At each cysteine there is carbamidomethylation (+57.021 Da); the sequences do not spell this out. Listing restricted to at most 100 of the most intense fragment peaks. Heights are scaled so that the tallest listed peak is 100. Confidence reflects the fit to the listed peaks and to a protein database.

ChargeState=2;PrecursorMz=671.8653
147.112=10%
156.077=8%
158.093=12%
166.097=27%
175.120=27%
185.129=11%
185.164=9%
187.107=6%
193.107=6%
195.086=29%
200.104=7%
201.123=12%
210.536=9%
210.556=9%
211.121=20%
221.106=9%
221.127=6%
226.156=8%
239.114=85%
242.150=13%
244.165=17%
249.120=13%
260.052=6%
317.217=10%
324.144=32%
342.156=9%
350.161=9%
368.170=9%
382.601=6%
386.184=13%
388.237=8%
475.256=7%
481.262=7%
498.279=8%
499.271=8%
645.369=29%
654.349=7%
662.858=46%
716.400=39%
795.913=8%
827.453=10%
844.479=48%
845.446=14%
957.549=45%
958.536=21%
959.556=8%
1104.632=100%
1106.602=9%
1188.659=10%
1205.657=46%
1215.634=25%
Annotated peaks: {"y11": 1104.632, "b2": 239.114, "y9": 844.479, "prec-H2O²⁺": 662.858, "y12": 1205.657, "y10": 957.549, "y8": 716.400, "y7": 645.369, "y1": 175.120, "a2": 211.121, "b3": 386.184, "internal LQ": 242.150, "y1-NH3": 158.093, "internal LS": 201.123, "y9-NH3": 827.453, "y12-NH3": 1188.659, "b2-H2O": 221.106, "b3-H2O": 368.170, "y4": 388.237, "b4": 499.271, "internal QA": 200.104, "b4-H2O": 481.262, "y5": 475.256, "internal SV": 187.107}
Likeliest peptide: HTFLQAGLSVGGR
Confidence: 0.99
Lower-ranked matches: none
PTMs: none
Calculated monoisotopic mass: 1341.7153 Da
Observed mass: 1341.716 Da
Order not shown by the fragments: G7-L8, V10-G12

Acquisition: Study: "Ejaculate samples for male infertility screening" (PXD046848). Biological source: Homo sapiens. Sample details: material: spermatozoa; clinical group: healthy normozoospermic fertile. Digestion enzyme: trypsin. What were the spectra measured on? Q Exactive HF.